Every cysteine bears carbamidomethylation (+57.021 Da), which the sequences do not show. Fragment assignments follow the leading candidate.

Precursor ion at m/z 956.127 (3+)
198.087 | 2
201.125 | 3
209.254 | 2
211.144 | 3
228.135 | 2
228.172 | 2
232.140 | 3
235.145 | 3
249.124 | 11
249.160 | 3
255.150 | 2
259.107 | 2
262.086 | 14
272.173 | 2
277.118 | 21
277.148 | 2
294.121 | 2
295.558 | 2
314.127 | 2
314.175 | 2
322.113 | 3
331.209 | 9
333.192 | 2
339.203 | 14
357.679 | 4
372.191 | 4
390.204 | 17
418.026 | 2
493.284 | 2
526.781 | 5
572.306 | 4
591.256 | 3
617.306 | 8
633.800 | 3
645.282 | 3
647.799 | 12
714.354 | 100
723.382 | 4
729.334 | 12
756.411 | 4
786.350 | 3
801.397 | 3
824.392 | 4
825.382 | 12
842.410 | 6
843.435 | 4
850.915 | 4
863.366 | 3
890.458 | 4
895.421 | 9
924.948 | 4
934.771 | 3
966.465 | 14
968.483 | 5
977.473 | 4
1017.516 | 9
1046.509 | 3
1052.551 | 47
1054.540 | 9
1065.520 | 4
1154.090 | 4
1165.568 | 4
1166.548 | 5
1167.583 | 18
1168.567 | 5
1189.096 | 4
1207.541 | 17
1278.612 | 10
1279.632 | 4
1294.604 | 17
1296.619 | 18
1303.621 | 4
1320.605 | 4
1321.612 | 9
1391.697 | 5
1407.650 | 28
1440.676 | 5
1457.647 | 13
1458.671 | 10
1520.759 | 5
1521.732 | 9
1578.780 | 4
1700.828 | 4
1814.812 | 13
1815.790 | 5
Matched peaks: y2 +GR (232.140); y3 +V (331.209); y6 +GND (617.306); y7 +P (714.354); y7^2 (357.679); y8 +Q (842.410); y10 +PL (1052.551); y10^2 (526.781); y11 +D (1167.583); y12 +E (1296.619); y15^2 +LYI (843.435); y21^2 (1189.096); b2 +NM[Oxidation] (262.086); b10^2 (591.256); b11 +L (1294.604); b11^2 (647.799); b12 +Y (1457.647); b12^2 (729.334); b15 +IED (1814.812); y8-18 (824.392); y8-17 (825.382); y12-18 (1278.612); y13-18 (1391.697); b2-64 (198.087); internal PL (211.144); internal PLQ (339.203)
Potential peptides:
  NM[Oxidation]LDGYRPSMLYIEDPLQPGNDVGR (0.95)
Mods: oxidation on M2
Elemental formula: C123H192N34O41S2
Calculated mass: 2865.3426 Da
Bond coverage: 13 of 24

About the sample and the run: Organism of origin: Homo sapiens. Recorded for this sample: treatment: SP1 motif DNA; method: label-free; digestion: trypsin and LysC. Protein cleavage by trypsin. Frag. method: HCD.